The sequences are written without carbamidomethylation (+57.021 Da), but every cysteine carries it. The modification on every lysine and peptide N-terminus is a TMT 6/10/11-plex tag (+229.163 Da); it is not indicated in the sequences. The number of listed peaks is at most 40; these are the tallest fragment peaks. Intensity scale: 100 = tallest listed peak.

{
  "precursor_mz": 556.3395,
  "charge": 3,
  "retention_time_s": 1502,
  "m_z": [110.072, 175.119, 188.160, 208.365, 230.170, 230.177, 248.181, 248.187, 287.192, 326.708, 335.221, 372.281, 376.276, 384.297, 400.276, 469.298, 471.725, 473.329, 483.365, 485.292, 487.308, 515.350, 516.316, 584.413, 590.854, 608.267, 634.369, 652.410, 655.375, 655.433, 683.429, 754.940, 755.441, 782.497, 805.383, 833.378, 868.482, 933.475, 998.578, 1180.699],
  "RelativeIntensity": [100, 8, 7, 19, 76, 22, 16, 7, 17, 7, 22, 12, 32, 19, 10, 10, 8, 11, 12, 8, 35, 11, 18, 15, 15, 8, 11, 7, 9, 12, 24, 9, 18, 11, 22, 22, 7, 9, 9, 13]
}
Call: GISPVVSEHRK
Probability: 99%
Other possibilities: nothing close
Mods: only the fixed ones; Elemental formula: C68[13C]8H129N19[15N]2O20; Calculated monoisotopic mass: 1665.9932 Da; Matched intensity: 62%; Backbone bonds with an ion: 7 of 10; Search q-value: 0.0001; Source protein: Ataxin-2 (ATXN2, Q99700); Position in protein: 782-792; Organism: Homo sapiens; Measured neutral mass: 1665.997 Da; Order taken from the database: P4-V5, S7-E8, H9-R10
Fragment matches:
110.072  imm(H)
230.170  whole tag
287.192  b1
326.708  y3-17^2
335.221  y3^2
372.281  a2
376.276  y1
400.276  b2
469.298  b3-18
487.308  b3
515.350  y2-17
590.854  y8^2
634.369  y9^2
652.410  y3-17
655.433  a5
683.429  b5
782.497  b6
868.482  y5-17
998.578  b8
1180.699  y8

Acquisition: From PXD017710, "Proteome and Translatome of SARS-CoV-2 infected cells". Sample: Homo sapiens. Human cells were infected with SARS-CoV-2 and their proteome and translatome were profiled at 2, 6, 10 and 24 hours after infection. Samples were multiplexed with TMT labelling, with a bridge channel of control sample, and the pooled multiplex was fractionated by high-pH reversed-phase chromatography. The sample: run type: fraction series; material: cells; fraction: 8. The proteins were cleaved with trypsin. Instrument: Q Exactive HF; fragmentation: HCD.